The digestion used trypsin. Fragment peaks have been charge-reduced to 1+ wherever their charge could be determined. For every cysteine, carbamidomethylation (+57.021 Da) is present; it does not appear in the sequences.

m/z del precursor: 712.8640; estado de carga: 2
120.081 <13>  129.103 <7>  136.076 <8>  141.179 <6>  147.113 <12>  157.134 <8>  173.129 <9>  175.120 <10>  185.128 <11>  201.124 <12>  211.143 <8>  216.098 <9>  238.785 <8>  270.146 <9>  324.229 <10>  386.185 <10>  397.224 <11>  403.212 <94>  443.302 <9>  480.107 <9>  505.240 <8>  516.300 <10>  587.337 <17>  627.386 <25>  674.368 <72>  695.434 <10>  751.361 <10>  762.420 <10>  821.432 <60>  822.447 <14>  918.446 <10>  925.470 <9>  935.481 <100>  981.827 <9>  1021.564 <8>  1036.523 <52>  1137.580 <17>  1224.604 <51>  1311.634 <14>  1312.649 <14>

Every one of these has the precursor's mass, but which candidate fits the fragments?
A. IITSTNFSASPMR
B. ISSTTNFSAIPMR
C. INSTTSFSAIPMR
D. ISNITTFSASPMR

B, peptide ISSTTNFSAIPMR. Ion matches (b and y): 5 for A, 13 for B, 8 for C and 6 for D.

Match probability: 99%
Explained peaks:
175.120: y1+
403.212: y3+
516.300: y4+
587.337: y5+
674.368: y6+
821.432: y7+
935.481: y8+
1036.523: y9+
1137.580: y10+
1224.604: y11+
1311.634: y12+
201.124: b2+
751.361: b7+
386.185: y3-NH3+
918.446: y8-NH3+
270.146: b3-H2O+
173.129: a2+
157.134: int(AI-CO)
185.128: int(AI)
211.143: int(IP)
216.098: int(TN)
120.081: imm F